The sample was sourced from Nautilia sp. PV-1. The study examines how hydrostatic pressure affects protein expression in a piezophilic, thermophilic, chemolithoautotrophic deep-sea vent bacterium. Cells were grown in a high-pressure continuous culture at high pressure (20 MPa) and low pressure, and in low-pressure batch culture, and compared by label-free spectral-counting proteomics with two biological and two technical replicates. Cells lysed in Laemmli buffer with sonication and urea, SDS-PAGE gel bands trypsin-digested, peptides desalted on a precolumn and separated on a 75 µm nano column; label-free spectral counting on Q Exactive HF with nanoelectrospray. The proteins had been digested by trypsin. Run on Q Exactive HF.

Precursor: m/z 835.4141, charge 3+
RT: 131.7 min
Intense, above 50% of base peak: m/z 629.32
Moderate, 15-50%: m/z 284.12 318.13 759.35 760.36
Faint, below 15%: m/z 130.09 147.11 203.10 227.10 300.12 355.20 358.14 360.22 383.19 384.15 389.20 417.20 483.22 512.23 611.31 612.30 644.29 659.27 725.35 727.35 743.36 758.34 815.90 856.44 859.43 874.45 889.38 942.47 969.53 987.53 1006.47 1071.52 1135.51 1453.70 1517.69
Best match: TTDVTGSVILPEGVEM[Oxidation]VMPGDNVK - very strong
Mods: oxidation on M16
Chemical formula: C106H178N26O39S2
Mass error: +0.7 ppm
Explained intensity: 92%
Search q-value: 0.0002
Fragment matches:
y6 629.32
y7 760.36
y14(2+) 759.35
b3 318.13
internal-PEG 284.12
b8-H2O 743.36
y8 859.43
internal-PEGVEM[Oxidation] 659.27
y14 1517.69
y10 1135.51
internal-PEGVE 512.23
internal-PE 227.10
b9 874.45
y9 1006.47
internal-PGDNV 483.22
b9-H2O 856.44
internal-PEGV 383.19
b3-H2O 300.12
y14-CH4SO(2+) 727.35
y3 360.22
b10-H2O 969.53
b7-H2O 644.29
b4 417.20
y14-CH4SO 1453.70
y1 147.11
b10 987.53
b2 203.10
a4 389.20
y10-CH4SO 1071.52
y15(2+) 815.90
y6-H2O 611.31
internal-PGDN 384.15
y6-NH3 612.30
y1-NH3 130.09
y9-CH4SO 942.47